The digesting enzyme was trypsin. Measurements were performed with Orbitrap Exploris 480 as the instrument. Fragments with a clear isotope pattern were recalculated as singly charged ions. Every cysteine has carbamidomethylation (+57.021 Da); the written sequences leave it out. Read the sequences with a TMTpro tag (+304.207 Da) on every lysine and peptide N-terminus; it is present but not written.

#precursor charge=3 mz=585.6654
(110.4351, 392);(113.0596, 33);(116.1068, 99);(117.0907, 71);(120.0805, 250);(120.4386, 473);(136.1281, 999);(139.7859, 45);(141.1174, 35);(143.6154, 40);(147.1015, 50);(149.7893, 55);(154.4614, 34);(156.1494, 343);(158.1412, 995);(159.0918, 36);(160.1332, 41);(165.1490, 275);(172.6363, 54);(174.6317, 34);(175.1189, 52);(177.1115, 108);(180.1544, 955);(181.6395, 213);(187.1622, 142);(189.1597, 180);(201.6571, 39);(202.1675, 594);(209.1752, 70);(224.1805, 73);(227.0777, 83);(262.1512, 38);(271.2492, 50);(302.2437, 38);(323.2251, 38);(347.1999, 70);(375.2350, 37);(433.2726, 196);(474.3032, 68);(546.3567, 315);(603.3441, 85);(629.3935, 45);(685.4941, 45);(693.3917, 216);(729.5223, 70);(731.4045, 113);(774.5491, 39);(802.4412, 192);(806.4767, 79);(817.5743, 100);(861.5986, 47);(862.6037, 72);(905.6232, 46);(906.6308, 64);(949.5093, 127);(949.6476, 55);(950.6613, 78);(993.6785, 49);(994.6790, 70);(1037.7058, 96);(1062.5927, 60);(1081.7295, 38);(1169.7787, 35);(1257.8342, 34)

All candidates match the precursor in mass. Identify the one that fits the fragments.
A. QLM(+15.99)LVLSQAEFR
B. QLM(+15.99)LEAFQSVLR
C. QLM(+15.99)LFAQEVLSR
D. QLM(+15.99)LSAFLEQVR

Chosen: C (QLM(+15.99)LFAQEVLSR).

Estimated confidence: 99%
Interpreted peaks:
  546.3567 b2
  120.0805 immonium F
  693.3917 b3
  433.2726 b1
  802.4412 y7
  949.5093 y8
  731.4045 y6
  603.3441 y5
  806.4767 b4
  474.3032 y4
  1062.5927 y9
  175.1189 y1
  629.3935 b3-CH4SO
  262.1512 y2
  375.2350 y3